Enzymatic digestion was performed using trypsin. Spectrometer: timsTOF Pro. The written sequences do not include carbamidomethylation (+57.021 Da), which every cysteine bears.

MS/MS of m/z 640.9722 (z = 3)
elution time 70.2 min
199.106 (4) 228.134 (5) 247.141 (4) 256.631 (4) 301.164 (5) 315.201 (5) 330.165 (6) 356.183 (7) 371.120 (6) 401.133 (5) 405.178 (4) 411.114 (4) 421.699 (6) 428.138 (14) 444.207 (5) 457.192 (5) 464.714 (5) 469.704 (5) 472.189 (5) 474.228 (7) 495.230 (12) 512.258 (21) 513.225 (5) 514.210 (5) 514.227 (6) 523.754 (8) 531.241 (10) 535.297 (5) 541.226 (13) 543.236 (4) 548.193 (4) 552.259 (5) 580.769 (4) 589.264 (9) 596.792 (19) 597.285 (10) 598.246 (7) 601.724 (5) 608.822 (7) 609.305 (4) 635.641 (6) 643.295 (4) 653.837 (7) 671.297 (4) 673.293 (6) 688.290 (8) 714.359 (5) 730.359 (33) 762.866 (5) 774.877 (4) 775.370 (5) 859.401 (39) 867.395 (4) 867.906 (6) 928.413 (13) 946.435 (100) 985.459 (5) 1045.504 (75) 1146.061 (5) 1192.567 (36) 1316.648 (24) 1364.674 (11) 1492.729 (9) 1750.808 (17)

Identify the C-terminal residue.
It is arginine (R).

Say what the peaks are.
- 512.258: y(4)+
- 256.631: y(4)++
- 330.165: y(5)++
- 730.359: y(6)+
- 859.401: y(7)+
- 946.435: y(8)+
- 1045.504: y(9)+
- 1192.567: y(10)+
- 596.792: y(10)++
- 774.877: y(14)++
- 1750.808: y(16)+
- 495.230: y(4)-NH3+
- 421.699: y(7)-NH3++
- 928.413: y(8)-H2O+
- 464.714: y(8)-H2O++
- 867.395: y(16)-NH3++
- 541.226: b(6)-H2O+
- 598.246: b(7)-H2O+

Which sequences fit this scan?
GISDGEGLFVSEAFHEAR
Confidence: 99%